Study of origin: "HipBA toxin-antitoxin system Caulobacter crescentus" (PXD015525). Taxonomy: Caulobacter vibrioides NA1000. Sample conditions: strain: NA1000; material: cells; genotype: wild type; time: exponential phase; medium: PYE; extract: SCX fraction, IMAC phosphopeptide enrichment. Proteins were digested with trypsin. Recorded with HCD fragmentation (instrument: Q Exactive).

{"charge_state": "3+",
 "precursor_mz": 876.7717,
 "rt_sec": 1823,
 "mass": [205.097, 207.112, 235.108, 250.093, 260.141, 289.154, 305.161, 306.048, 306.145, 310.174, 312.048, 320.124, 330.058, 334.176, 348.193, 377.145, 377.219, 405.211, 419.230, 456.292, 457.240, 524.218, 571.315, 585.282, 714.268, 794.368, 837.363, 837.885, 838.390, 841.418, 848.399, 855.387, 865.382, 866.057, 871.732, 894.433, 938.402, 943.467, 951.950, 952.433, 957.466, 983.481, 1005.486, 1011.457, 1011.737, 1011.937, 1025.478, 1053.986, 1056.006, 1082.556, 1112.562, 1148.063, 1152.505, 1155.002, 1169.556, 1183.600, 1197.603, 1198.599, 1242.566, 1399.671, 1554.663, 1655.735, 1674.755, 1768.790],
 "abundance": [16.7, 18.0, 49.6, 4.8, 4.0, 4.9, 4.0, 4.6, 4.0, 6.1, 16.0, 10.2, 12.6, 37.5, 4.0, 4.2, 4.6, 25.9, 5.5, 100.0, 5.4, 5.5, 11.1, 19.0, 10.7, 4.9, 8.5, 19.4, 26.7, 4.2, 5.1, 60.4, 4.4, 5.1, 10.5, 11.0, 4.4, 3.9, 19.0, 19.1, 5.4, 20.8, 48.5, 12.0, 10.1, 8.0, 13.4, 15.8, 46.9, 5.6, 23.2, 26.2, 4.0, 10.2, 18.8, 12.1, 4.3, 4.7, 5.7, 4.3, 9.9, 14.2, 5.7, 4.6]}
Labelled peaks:
ion	m/z
y4	456.292
y5	571.315
y8	957.466
y10	1169.556
y10++	585.282
y18++	1005.486
y19++	1056.006
y20++	1112.562
y21++	1148.063
y22++	1197.603
b2	235.108
b3	334.176
b4	405.211
a2	207.112
a4	377.219
internal PDRDDD	714.268
Peptide call: YAVAITPAMAELIDPDRDDDPIAR - 0.90
Modified residues: none
Formula: C114H182N30O39S
Monoisotopic mass: 2627.2901 Da
Mass error: +1.2 ppm
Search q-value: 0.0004
Observed mass: 2627.293 Da
Residues the ladder does not order: Y1-A2, P7-D14, P15-D16, R17-D19, P21-R24